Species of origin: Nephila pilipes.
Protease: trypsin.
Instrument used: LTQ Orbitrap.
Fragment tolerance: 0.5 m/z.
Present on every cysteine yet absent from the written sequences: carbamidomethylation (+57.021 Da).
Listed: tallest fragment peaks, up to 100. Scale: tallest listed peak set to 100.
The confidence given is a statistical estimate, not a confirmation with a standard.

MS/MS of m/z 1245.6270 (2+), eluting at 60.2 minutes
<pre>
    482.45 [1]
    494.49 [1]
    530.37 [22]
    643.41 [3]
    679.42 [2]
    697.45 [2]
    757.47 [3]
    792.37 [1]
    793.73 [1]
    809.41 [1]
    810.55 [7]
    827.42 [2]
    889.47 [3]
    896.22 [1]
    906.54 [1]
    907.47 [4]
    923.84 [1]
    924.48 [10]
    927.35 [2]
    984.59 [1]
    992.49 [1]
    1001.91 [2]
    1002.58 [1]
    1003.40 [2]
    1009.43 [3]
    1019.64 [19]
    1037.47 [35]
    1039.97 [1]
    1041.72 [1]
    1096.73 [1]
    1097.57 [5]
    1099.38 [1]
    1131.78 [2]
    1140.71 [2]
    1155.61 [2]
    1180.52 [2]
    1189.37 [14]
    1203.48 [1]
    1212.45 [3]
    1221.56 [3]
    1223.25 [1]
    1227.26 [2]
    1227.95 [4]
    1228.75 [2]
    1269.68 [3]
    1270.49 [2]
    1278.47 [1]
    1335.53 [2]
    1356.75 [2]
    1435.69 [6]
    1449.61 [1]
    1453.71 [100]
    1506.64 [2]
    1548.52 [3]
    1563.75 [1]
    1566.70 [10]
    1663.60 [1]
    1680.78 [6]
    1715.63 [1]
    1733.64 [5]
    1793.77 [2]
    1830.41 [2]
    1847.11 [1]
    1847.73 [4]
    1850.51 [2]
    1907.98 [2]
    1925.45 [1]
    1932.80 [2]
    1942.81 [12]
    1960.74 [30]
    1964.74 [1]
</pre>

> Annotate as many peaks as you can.
530.37: y6; 643.41: y7; 757.47: y8; 810.55: b11; 907.47: b12-NH3; 924.48: b12; 1009.43: a13; 1019.64: b13-H2O; 1037.47: b13; 1140.71: y29^2; 1155.61: y14; 1189.37: y30^2; 1212.45: y15; 1221.56: b15; 1269.68: y16; 1270.49: y16+i; 1435.69: y18-H2O; 1453.71: y18; 1566.70: y19; 1680.78: y20; 1733.64: b23; 1847.73: b24; 1942.81: b25-H2O; 1960.74: b25

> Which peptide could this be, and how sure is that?
IPSGGGGGGGLNIPSGGGGGGGLNIPSGGGR, almost certain